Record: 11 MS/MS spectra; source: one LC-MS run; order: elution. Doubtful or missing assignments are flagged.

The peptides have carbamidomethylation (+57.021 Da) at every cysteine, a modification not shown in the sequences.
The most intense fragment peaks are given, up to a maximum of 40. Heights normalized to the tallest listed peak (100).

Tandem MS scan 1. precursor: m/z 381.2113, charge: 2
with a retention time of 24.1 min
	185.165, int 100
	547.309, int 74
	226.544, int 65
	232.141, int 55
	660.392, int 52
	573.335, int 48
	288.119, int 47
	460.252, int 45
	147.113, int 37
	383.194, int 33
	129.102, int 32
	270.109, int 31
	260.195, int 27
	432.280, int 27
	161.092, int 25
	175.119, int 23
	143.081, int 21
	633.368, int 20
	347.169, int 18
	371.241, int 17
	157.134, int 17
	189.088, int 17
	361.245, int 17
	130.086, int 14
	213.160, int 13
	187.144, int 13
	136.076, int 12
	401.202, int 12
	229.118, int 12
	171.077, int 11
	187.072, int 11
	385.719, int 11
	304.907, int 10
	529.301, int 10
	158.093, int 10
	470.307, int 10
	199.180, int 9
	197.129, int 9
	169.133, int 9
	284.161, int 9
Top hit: STLLDGR
Assignment confidence: 99%
Measured neutral mass: 760.408 Da
Marked peaks: 158.093 [y1-NH3]; 161.092 [a2]; 171.077 [b2-H2O]; 175.119 [y1]; 189.088 [b2]; 232.141 [y2]; 284.161 [b3-H2O]; 347.169 [y3]; 460.252 [y4]; 573.335 [y5]

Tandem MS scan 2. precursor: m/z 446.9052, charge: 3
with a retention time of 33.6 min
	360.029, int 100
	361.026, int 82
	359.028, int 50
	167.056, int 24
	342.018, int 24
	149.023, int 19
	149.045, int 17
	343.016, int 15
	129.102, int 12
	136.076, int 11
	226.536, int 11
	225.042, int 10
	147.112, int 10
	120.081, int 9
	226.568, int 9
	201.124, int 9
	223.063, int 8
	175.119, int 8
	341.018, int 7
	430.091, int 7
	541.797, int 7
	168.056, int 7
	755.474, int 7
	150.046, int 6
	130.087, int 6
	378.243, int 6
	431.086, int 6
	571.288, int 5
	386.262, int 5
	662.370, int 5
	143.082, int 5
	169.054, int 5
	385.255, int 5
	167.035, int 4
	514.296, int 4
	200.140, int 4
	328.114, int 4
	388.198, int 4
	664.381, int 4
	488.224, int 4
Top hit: AANPDDPLEKIR
Assignment confidence: 90%
Measured neutral mass: 1337.694 Da
Marked peaks: 143.082 [b2]; 175.119 [y1]; 200.140 [y3-NH3^2]; 378.243 [y6^2]; 541.797 [y9^2]; 755.474 [y6]

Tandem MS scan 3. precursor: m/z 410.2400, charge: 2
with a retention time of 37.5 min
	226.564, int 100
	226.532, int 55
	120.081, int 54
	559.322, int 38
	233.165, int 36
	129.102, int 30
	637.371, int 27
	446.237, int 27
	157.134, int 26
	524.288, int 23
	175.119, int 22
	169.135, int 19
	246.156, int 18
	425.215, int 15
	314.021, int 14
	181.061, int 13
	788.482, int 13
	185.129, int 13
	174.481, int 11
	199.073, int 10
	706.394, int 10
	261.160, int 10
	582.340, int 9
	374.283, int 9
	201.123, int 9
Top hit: LFIAEAR
Assignment confidence: 99%
Measured neutral mass: 818.465 Da
Marked peaks: 120.081 [immonium F]; 175.119 [y1]; 233.165 [a2]; 246.156 [y2]; 261.160 [b2]; 446.237 [y4]; 559.322 [y5]; 706.394 [y6]

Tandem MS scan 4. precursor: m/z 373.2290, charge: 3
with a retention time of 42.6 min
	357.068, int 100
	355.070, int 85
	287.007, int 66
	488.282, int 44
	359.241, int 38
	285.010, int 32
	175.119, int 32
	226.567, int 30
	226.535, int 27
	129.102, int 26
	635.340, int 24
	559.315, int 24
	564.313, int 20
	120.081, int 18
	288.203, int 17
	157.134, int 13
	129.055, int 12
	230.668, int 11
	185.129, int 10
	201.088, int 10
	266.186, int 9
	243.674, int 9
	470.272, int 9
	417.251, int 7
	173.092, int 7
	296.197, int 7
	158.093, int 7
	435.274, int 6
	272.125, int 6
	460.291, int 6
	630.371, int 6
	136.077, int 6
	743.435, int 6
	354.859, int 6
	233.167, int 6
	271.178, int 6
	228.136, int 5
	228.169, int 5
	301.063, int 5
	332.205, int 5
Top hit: VKFLAAEALR
Assignment confidence: 99%
Measured neutral mass: 1116.665 Da
Marked peaks: 120.081 [immonium F]; 158.093 [y1-NH3]; 175.119 [y1]; 228.169 [b2]; 271.178 [y2-NH3]; 272.125 [AAE internal]; 288.203 [y2]; 359.241 [y3]; 460.291 [KFLA internal]; 470.272 [y4-H2O]; 488.282 [y4]; 559.315 [y5]; 743.435 [y7]

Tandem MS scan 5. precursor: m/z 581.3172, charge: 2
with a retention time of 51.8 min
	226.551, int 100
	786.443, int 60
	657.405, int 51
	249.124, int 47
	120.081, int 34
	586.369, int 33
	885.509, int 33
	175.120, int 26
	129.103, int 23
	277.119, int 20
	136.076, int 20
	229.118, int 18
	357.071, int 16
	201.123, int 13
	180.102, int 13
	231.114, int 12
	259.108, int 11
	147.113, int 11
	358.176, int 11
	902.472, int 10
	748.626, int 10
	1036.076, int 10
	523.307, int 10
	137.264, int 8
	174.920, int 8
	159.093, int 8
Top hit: EFVEAGAIAVR
Assignment confidence: 99%
Measured neutral mass: 1160.620 Da
Marked peaks: 120.081 [immonium F]; 175.120 [y1]; 201.123 [VE-CO internal]; 229.118 [VE internal]; 249.124 [a2]; 259.108 [b2-H2O]; 277.119 [b2]; 358.176 [b3-H2O]; 586.369 [y6]; 657.405 [y7]; 786.443 [y8]; 885.509 [y9]

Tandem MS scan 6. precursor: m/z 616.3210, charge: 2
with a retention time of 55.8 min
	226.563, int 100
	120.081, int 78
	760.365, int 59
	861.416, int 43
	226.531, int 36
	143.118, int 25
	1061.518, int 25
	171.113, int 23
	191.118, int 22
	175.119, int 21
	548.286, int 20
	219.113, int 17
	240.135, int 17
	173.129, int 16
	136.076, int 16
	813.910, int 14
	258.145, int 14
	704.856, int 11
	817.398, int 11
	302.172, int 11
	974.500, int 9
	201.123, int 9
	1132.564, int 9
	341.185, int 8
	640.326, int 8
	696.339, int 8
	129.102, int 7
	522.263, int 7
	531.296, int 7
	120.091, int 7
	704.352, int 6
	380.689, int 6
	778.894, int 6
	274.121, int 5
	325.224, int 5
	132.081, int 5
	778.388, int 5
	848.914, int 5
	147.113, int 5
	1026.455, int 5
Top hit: VASITPDMLER
Assignment confidence: 99%
Measured neutral mass: 1230.627 Da
Marked peaks: 143.118 [a2]; 171.113 [b2]; 175.119 [y1]; 240.135 [b3-H2O]; 258.145 [b3]; 302.172 [SIT internal]; 380.689 [y6^2]; 522.263 [y9-H2O^2]; 548.286 [y4]; 760.365 [y6]; 861.416 [y7]; 974.500 [y8]; 1132.564 [y10]

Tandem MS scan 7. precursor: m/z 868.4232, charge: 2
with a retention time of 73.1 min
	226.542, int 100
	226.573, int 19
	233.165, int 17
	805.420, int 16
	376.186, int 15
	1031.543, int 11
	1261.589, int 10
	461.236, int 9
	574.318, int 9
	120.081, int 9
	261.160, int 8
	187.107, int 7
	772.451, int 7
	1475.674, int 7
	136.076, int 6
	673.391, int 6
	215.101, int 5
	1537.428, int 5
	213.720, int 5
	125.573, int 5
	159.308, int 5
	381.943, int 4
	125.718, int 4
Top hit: IFDVDGSDDVVLQADK
Assignment confidence: 90%
Measured neutral mass: 1734.832 Da
Marked peaks: 120.081 [immonium F]; 233.165 [a2]; 261.160 [b2]; 376.186 [b3]; 461.236 [y4]; 574.318 [y5]; 673.391 [y6]; 772.451 [y7]; 1261.589 [y12]; 1475.674 [y14]

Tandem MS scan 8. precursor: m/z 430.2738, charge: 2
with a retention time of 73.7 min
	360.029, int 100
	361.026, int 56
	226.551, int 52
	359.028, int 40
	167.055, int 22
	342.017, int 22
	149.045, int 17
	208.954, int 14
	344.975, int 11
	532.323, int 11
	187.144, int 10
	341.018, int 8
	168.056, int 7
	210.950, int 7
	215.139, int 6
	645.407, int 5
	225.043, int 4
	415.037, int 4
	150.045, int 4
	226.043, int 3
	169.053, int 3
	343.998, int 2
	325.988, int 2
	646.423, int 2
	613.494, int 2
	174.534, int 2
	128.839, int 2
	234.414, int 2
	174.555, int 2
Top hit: TLIPLFR
Assignment confidence: 85%
Not ruled out: something unlisted [15%]
Measured neutral mass: 858.533 Da
Marked peaks: 187.144 [a2]; 215.139 [b2]; 532.323 [y4]; 645.407 [y5]

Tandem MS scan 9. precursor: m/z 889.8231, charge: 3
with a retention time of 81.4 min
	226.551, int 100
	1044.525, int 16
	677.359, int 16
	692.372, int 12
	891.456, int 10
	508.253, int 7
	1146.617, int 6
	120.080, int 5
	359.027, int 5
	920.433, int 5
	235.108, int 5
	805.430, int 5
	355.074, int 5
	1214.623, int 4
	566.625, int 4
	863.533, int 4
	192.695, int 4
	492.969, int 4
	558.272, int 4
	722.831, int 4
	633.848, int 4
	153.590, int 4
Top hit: IAPNPQAPPPPTQIVLLDQPGFQTK
Assignment confidence: 60%
Not ruled out: something unlisted [40%]
Measured neutral mass: 2666.447 Da
Marked peaks: 120.080 [immonium F]; 508.253 [PNPQA internal]; 677.359 [y6]; 692.372 [b7]; 805.430 [y7]; 920.433 [y8]; 1146.617 [y10]

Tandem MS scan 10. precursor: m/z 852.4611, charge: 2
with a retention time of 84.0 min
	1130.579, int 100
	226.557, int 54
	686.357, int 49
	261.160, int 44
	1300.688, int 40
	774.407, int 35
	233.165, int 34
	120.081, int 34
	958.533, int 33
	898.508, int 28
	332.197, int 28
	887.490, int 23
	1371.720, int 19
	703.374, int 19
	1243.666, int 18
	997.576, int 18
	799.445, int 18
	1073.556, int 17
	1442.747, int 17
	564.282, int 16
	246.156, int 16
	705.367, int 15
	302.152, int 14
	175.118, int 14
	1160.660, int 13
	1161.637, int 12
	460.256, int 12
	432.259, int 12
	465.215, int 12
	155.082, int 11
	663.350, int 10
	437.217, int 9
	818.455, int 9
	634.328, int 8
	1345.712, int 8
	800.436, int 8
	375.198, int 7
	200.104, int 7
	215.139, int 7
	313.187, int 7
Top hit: EIPGFYVVIPAGGAGTR
Assignment confidence: 95%
Measured neutral mass: 1702.908 Da
Marked peaks: 120.081 [immonium F]; 175.118 [y1]; 215.139 [a2]; 302.152 [PGF internal]; 465.215 [PGFY internal]; 564.282 [PGFYV internal]; 663.350 [PGFYVV internal]; 686.357 [y8]; 799.445 [y9]; 898.508 [y10]; 997.576 [y11]; 1243.666 [b12]; 1300.688 [b13]; 1371.720 [b14]
Likely interfering peptide: FLAAGIGDALATNLEAR, 2+, precursor 851.96. Ions: 246.156 [y2]; 261.160 [b2]; 332.197 [b3]; 375.198 [y3]; 460.256 [b5]; 703.374 [y6]; 774.407 [y7]; 887.490 [y8]; 958.533 [y9]; 1073.556 [y10]; 1130.579 [y11]; 1442.747 [y15]

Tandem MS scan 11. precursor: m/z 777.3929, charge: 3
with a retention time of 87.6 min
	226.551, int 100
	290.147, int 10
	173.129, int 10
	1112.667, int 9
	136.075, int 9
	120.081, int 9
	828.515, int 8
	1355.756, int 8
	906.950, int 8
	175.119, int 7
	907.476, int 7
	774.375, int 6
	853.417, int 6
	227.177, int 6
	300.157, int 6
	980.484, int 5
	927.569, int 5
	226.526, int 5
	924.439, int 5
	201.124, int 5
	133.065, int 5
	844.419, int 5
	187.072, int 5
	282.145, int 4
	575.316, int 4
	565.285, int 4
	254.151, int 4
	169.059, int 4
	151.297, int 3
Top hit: EGLAFSLATLSDHTIGGAALDDR
Assignment confidence: 90%
Measured neutral mass: 2329.157 Da
Marked peaks: 120.081 [immonium F]; 169.059 [b2-H2O]; 175.119 [y1]; 187.072 [b2]; 282.145 [b3-H2O]; 290.147 [y2]; 300.157 [b3]; 774.375 [y8]

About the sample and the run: Organism: Fomitopsis pinicola. The digestion used trypsin. Source instrument: Orbitrap Exploris 480.